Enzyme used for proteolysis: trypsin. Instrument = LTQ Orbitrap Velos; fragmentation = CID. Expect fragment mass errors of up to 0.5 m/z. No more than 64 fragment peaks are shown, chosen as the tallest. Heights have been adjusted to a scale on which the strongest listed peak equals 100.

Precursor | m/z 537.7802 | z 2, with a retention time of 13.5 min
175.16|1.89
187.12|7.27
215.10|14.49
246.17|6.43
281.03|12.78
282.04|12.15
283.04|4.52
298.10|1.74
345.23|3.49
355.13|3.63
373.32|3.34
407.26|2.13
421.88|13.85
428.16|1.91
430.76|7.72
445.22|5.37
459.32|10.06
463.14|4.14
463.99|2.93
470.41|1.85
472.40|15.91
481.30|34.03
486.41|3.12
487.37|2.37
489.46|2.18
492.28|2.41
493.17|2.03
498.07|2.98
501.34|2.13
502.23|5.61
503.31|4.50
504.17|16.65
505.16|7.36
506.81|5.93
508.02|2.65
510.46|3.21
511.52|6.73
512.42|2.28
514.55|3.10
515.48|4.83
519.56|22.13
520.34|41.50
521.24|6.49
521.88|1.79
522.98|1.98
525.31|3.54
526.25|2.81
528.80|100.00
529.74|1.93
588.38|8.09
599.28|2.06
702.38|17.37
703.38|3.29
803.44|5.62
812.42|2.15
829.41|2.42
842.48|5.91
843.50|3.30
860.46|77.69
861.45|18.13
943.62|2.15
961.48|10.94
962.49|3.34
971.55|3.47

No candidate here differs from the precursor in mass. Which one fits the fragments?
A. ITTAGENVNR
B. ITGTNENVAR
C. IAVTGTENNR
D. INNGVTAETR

The answer is B, ITGTNENVAR. Matched fragment ions of the b and y series: 7 for A, 15 for B, 5 for C and 5 for D.

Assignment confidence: almost certain
Fragment ions:
y1: 175.16
y2: 246.17
y4: 459.32
y5: 588.38
y6: 702.38
y7: 803.44
y8: 860.46
y8(2+): 430.76
y9: 961.48
y9(2+): 481.30
b2: 215.10
b4: 373.32
b8: 829.41
y8-18: 842.48
y8-18(2+): 421.88
y9-18(2+): 472.40
b4-18: 355.13
b6-17: 599.28
b8-17: 812.42
a2: 187.12
p-18(2+): 528.80
y6 M+1: 703.38
y8 M+1: 861.45
y9 M+1: 962.49